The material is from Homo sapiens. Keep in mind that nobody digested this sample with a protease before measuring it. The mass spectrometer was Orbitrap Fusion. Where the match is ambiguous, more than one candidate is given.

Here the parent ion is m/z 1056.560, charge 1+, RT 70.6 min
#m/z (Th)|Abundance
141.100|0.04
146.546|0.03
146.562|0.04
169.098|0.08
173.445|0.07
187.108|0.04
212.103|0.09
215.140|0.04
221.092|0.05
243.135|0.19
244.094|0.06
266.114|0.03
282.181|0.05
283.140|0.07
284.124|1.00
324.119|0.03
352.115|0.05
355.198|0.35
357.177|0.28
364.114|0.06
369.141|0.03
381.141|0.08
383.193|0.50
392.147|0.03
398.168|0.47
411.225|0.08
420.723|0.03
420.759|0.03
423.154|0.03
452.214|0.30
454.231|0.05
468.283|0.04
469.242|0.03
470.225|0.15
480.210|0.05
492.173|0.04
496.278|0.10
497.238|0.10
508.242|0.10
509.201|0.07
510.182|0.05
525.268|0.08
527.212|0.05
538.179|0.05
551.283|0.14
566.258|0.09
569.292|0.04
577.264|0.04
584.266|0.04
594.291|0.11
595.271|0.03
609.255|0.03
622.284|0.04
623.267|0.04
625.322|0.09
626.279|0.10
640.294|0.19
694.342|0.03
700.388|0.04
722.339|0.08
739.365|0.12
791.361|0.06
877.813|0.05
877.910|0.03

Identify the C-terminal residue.
The residue is leucine or isoleucine (L/I).

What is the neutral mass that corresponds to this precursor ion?
Taking the proton mass 1.00728 off the m/z and then multiplying by 1 gives 1055.553 Da.

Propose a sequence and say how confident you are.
{"IENPADVSVI": 0.99}

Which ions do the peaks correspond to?
- a(2), 215.14
- b(2), 243.14
- b(3), 357.18
- b(4), 454.23
- b(5)-NH3, 508.24
- b(5), 525.27
- b(6)-H2O, 622.28
- b(6)-NH3, 623.27
- b(6), 640.29
- y(7), 700.39
- b(7)-NH3, 722.34
- b(7), 739.37

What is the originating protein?
Small ribosomal subunit protein uS2B (RPSA2, A0A8I5KQE6), residues 68 to 77 (other genes whose proteins hold it: 1).

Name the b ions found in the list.
b2, b3, b4, b5, b6 and b7.

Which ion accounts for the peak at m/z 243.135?
The ion observed at m/z 243.135 is b(2). It represents the first 2 residues (IE), charge 1+.